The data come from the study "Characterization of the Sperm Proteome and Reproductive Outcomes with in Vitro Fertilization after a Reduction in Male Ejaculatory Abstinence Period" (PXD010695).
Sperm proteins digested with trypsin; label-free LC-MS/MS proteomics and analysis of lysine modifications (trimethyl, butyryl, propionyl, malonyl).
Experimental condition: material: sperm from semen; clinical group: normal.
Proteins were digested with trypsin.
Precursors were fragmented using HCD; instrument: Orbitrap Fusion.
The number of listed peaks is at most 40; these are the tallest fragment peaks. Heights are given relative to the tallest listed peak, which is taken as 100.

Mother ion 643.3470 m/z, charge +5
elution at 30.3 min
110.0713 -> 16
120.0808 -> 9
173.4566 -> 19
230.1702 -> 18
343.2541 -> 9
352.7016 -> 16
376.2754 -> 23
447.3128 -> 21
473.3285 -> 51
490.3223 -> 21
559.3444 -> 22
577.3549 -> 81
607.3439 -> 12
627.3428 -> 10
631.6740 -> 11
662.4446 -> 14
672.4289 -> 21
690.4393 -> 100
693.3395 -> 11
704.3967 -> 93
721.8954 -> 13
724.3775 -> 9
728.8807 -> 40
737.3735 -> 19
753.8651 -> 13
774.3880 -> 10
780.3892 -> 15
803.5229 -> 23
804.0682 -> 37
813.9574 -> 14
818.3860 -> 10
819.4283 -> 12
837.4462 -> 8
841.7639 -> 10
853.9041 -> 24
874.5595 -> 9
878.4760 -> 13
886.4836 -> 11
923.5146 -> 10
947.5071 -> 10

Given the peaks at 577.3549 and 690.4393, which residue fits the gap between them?
The peaks are 113.0844 apart, matching leucine or isoleucine (L/I) with residue mass 113.0841.

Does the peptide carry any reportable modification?
Affirmative: a TMT 6/10/11-plex tag on the N-terminus, a TMT 6/10/11-plex tag on K15, carbamidomethylation on C20 and a TMT 6/10/11-plex tag on K22.

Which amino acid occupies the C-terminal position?
K = lysine.

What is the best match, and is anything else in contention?
(+229.16)-IFSIIAEGEMHEAIK(+229.16)HEDPC(+57.02)AK(+229.16), 99%

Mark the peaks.
| m/z | ion |
|---|---|
| 110.0713 | imm H |
| 120.0808 | imm F |
| 230.1702 | intact tag |
| 343.2541 | b1 |
| 352.7016 | y4^2 |
| 376.2754 | y1 |
| 447.3128 | y2 |
| 490.3223 | b2 |
| 559.3444 | b3-H2O |
| 577.3549 | b3 |
| 607.3439 | y3 |
| 631.6740 | y12^3 |
| 662.4446 | a4 |
| 672.4289 | b4-H2O |
| 690.4393 | b4 |
| 704.3967 | y4 |
| 721.8954 | y8^2 |
| 737.3735 | y15^3 |
| 780.3892 | y16^3 |
| 803.5229 | b5 |
| 804.0682 | y17^3 |
| 813.9574 | y10^2 |
| 819.4283 | y5 |
| 841.7639 | y18^3 |
| 874.5595 | b6 |
| 878.4760 | y11^2 |

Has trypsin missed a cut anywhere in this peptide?
The missed-cleavage count is 1, with no cut after K15.